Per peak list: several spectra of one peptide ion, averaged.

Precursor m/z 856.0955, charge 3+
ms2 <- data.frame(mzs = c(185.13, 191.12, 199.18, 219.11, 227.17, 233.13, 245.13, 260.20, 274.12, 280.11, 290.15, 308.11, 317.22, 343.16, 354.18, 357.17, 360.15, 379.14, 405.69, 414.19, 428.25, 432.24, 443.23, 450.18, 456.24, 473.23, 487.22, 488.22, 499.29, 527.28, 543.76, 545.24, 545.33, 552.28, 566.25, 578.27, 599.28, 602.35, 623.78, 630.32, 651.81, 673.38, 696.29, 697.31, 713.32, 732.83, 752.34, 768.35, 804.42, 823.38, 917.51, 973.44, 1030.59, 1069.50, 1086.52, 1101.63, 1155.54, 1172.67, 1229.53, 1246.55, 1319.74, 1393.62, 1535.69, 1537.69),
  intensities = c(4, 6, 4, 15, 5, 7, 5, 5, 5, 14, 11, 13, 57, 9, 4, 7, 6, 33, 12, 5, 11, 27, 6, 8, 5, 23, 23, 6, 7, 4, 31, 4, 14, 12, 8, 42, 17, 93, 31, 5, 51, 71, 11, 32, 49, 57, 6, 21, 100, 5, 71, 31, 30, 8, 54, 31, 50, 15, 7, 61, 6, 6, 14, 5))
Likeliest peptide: FPDPAAN[Deamidated]PYLC[Carbamidomethyl]FAALLMAGLDGIK - confident, 99%
Modified residues: deamidation on N7 and carbamidomethylation on C11
Elemental formula: C119H180N26O33S2
Species: Escherichia coli
Order taken from the database: F1-P2, P4-A6, N7-C11, I23-K24
Identified fragments:
* 185.13 = internal AL
* 191.12 = internal FA-CO
* 199.18 = internal LL-CO
* 219.11 = internal FA
* 227.17 = internal LL
* 245.13 = b2
* 260.20 = y2
* 274.12 = internal LC[Carbamidomethyl]
* 280.11 = internal C[Carbamidomethyl]F-CO
* 290.15 = internal FAA
* 308.11 = internal C[Carbamidomethyl]F
* 317.22 = y3
* 343.16 = internal GLDG
* 357.17 = internal AGLD
* 360.15 = b3
* 379.14 = internal C[Carbamidomethyl]FA
* 432.24 = y4
* 450.18 = internal C[Carbamidomethyl]FAA
* 545.33 = y5
* 599.28 = b6
* 602.35 = y6
* 673.38 = y7
* 696.29 = b7-H2O
* 752.34 = internal PYLC[Carbamidomethyl]FA
* 804.42 = y8
* 917.51 = y9
* 1030.59 = y10
* 1069.50 = b10-H2O
* 1101.63 = y11
* 1172.67 = y12
* 1229.53 = b11-H2O
* 1319.74 = y13

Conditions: Origin (species): Escherichia coli. For these spectra the fragmentation method was HCD.